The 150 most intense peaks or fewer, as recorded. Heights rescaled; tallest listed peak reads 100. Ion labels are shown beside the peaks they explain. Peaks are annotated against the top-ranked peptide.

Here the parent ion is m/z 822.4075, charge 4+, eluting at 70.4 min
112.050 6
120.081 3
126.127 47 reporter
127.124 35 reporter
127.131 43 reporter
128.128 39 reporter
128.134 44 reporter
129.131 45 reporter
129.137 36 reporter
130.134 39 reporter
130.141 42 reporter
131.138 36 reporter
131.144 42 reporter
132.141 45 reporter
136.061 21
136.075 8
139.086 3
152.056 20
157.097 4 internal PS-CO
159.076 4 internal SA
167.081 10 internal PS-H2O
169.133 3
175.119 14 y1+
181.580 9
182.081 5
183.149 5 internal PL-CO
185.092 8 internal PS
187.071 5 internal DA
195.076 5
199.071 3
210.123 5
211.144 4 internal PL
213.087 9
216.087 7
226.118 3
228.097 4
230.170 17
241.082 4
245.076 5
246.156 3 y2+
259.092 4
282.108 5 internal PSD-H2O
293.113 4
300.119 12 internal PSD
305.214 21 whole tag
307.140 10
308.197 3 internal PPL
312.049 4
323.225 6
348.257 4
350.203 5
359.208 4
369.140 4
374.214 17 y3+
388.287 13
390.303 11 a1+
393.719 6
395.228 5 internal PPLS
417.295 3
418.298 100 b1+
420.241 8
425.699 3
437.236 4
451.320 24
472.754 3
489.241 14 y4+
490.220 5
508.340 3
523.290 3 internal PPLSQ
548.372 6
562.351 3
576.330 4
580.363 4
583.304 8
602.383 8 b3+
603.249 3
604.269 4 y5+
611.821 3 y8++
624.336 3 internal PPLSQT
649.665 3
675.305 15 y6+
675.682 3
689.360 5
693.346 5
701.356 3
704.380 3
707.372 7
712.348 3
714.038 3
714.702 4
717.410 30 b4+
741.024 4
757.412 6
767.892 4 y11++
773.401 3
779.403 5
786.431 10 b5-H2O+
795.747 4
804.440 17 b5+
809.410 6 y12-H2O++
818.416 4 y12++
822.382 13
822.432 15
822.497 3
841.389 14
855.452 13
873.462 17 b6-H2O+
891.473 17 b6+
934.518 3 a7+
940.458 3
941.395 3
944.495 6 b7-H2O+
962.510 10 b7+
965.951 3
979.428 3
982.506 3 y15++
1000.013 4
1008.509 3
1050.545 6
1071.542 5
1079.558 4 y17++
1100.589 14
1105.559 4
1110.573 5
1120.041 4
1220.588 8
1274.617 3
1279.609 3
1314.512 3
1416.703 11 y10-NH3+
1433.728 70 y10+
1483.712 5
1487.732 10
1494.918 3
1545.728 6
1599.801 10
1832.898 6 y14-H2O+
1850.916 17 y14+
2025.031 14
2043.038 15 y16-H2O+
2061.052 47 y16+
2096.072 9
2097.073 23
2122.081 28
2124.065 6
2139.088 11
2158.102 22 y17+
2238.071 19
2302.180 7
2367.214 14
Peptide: (tmtpro)-LPSDSSAS(ph)PPLSQTTPNK(tmtpro)DADDQAR, 0.98
Modified residues: a TMTpro tag on the N-terminus, phosphorylation on S8 and a TMTpro tag on K18 | Error: -0.1 ppm | Source protein: Protein phosphatase EYA3 (Eya3, P97480) | Organism: Mus musculus | Residues whose order the peaks leave open: P2-S3, S12-Q13, P16-N17, K18-D19

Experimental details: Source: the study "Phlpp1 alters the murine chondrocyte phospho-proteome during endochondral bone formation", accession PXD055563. The origin of the sample is Mus musculus. Experimental condition: material: chondrocytes; extract: phosphopeptide enriched (Fe-NTA); fraction: 06. Cleaved with trypsin. Measurements were performed with Orbitrap Fusion Lumos as the instrument.